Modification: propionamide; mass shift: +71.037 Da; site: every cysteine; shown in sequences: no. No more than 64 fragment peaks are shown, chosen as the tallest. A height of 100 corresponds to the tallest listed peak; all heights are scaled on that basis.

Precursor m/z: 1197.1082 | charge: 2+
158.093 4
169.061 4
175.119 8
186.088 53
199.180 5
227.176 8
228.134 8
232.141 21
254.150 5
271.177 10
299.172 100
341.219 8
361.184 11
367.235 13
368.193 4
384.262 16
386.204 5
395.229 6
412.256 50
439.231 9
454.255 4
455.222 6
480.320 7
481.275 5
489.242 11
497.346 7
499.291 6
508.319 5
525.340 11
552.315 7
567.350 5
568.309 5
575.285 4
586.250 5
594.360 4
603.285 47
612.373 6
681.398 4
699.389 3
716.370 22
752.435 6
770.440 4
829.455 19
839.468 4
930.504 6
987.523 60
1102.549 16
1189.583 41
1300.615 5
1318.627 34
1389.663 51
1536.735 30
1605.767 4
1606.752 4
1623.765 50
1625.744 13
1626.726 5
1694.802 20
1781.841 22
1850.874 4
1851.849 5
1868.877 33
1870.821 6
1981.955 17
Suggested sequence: ANLILSSASFAESDGTLINQEGR, 0.99
Mods: none
Formula: C101H165N29O38
Calculated mass: 2392.1870 Da
Cleavages seen: 21 of 22
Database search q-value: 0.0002
Residues the ladder does not order: A1-N2
Fragment ions:
y1: 175.119
y2: 232.141
y3: 361.184
y4: 489.242
y5: 603.285
y6: 716.370
y7: 829.455
y8: 930.504
y9: 987.523
y10: 1102.549
y11: 1189.583
y12: 1318.627
y13: 1389.663
y14: 1536.735
y15: 1623.765
y16: 1694.802
y17: 1781.841
y18: 1868.877
y19: 1981.955
b2: 186.088
b3: 299.172
b4: 412.256
b5: 525.340
b6: 612.373
b8: 770.440
y12-H2O: 1300.615
y15-H2O: 1605.767
y15-NH3: 1606.752
y18-NH3: 1851.849
b2-NH3: 169.061
b4-NH3: 395.229
b5-NH3: 508.319
b6-H2O: 594.360
b7-H2O: 681.398
b8-H2O: 752.435
b9-H2O: 839.468
a2: 158.093
a3: 271.177
a4: 384.262
a5: 497.346
int LI-CO: 199.180
int LI: 227.176
int NL: 228.134
int NLI: 341.219

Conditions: Proteins were digested with trypsin. Acquisition was done on Q Exactive.